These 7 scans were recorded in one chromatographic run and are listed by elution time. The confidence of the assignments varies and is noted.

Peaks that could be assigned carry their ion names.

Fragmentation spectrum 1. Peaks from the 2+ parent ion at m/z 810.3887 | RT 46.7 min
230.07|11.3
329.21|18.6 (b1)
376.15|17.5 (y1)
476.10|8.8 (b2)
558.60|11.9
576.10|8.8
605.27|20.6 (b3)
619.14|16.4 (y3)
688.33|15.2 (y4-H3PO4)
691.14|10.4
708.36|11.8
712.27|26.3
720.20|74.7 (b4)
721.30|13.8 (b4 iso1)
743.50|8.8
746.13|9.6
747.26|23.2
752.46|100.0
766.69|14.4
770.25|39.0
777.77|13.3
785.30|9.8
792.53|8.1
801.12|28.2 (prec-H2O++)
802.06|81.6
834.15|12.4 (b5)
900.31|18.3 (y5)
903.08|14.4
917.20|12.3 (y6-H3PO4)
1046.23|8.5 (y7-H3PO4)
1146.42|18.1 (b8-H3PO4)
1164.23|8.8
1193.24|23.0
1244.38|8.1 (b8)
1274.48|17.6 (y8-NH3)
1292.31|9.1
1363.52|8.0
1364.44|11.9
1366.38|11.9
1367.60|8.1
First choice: [+229.1629]-VFEDNS[+79.9663]NEK[+229.1629] - 99%
Monoisotopic mass: 1618.7646 Da
Cleavages seen: 7 of 8
Neutral mass: 1618.763 Da

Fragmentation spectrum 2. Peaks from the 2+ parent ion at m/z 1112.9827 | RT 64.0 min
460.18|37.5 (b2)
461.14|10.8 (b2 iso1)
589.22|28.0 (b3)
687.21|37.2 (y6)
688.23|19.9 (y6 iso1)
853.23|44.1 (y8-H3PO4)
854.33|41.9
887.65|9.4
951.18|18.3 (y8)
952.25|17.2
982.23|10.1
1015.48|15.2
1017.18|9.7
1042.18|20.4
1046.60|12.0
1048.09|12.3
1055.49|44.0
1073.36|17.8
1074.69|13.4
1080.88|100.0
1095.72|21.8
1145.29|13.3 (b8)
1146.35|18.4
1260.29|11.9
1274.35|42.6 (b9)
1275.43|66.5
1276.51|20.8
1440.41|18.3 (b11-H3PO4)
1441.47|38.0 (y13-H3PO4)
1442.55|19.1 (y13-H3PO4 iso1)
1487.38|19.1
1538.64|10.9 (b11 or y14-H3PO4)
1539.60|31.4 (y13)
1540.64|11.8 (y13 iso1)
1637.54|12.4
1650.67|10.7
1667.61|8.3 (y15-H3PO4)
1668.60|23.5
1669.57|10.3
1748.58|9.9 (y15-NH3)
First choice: [+229.1629]-DDEPSGWEEPS[+79.9663]PQSISR - 85%
Monoisotopic mass: 2223.9524 Da
Cleavages seen: 6 of 16
Neutral mass: 2223.951 Da

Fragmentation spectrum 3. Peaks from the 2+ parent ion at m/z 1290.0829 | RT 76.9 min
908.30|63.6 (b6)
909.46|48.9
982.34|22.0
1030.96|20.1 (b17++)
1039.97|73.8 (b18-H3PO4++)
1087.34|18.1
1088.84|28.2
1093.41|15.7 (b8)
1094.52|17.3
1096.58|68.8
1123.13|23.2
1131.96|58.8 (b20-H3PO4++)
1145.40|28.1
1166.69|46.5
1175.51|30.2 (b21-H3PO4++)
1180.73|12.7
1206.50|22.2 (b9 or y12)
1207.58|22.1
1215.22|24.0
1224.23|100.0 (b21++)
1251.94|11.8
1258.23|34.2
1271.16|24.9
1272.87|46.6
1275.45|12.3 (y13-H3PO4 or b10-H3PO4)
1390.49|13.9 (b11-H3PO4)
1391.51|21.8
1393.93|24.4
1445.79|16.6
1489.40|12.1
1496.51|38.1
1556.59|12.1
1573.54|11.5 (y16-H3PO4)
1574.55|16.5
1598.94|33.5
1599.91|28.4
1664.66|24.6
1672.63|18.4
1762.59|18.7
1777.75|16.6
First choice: [+229.1629]-AHNLQDGQLS[+79.9663]DTGDLGEDIASN - 45%; alternatively [+229.1629]-AHNLQDGQLSDT[+79.9663]GDLGEDIASN - 45%
Too few site-determining ions to place the modification firmly.
Neutral mass: 2578.151 Da

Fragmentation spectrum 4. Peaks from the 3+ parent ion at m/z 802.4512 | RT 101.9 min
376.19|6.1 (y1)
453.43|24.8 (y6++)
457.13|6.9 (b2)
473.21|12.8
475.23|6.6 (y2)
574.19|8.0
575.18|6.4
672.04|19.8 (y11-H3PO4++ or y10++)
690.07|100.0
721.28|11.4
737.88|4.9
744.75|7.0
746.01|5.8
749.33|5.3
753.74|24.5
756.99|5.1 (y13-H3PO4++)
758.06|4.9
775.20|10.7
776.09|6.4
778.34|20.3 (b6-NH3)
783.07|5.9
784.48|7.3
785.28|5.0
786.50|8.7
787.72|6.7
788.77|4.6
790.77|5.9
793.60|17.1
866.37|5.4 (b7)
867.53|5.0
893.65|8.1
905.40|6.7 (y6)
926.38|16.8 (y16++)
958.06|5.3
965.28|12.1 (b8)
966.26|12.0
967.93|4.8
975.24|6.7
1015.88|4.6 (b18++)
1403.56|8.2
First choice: [+229.1629]-NLPPSGAVPVTGT[+79.9663]PPHVVK[+229.1629] - 80%; alternatively [+229.1629]-NLPPSGAVPVT[+79.9663]GTPPHVVK[+229.1629] - 15%
Too few site-determining ions to place the modification firmly.
Neutral mass: 2404.332 Da

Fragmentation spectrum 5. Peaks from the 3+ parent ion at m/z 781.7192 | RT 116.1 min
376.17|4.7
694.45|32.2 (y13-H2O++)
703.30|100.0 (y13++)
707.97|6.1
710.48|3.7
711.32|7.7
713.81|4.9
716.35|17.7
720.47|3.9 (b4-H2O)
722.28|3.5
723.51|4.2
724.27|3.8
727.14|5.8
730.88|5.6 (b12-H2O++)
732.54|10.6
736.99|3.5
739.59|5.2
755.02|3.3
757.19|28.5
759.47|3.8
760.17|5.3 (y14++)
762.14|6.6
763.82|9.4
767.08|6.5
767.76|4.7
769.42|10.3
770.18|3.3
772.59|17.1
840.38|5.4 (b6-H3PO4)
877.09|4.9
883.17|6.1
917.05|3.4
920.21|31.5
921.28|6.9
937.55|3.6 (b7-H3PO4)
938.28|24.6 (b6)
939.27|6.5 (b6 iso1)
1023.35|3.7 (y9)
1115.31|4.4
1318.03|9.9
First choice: [+229.1629]-LLS[+79.9663]DSLPPSTGTFQEAQSR - 45%; alternatively [+229.1629]-LLSDS[+79.9663]LPPSTGTFQEAQSR - 10%
Too few site-determining ions to place the modification firmly.
Neutral mass: 2342.136 Da

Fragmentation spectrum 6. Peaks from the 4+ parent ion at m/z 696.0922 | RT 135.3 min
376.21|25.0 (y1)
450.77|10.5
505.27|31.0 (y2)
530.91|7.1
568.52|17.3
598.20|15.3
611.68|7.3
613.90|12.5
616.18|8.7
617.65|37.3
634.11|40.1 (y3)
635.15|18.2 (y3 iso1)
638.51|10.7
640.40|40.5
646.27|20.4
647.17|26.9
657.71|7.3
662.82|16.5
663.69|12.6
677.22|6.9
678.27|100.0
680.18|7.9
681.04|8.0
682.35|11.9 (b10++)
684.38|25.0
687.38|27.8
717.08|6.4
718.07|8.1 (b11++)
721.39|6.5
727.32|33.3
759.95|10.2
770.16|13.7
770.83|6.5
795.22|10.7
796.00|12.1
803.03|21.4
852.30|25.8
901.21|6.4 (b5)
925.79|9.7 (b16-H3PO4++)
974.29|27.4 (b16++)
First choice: [+229.1629]-QMNMS[+79.9663]PPPGNAGPVIM[+15.9949]SLEEK[+229.1629] - 75%; alternatively [+229.1629]-QMNM[+15.9949]S[+79.9663]PPPGNAGPVIMSLEEK[+229.1629] - 5%; alternatively [+229.1629]-QM[+15.9949]NMS[+79.9663]PPPGNAGPVIMSLEEK[+229.1629] - 5%
Too few site-determining ions to place the modification firmly.
Neutral mass: 2780.340 Da

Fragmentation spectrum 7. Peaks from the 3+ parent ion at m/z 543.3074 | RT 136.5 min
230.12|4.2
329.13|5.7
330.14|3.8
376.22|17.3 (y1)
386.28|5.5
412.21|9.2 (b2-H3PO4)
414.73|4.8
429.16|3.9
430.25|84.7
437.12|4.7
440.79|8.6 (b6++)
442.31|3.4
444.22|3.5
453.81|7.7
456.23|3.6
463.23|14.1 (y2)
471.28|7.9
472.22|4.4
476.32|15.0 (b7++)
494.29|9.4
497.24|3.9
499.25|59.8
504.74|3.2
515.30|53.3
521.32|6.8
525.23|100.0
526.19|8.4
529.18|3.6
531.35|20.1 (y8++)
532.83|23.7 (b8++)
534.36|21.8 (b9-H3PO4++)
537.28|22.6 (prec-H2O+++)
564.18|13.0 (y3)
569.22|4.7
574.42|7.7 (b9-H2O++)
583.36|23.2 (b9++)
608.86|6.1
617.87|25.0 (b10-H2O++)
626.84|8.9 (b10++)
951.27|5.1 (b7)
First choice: [+229.1629]-S[+79.9663]LGEIAALTSK[+229.1629] - 90%
Monoisotopic mass: 1626.8999 Da
Cleavages seen: 6 of 10
Neutral mass: 1626.900 Da

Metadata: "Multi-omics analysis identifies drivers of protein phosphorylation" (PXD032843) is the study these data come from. The sample analysed here came from Mus musculus. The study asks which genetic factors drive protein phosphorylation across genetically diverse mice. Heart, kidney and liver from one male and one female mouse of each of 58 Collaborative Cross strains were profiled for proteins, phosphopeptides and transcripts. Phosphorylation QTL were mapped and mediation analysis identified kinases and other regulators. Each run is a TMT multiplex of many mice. The protease used was trypsin. Peptides were fragmented with CID. The fragment scans are low resolution (about ±0.5 m/z).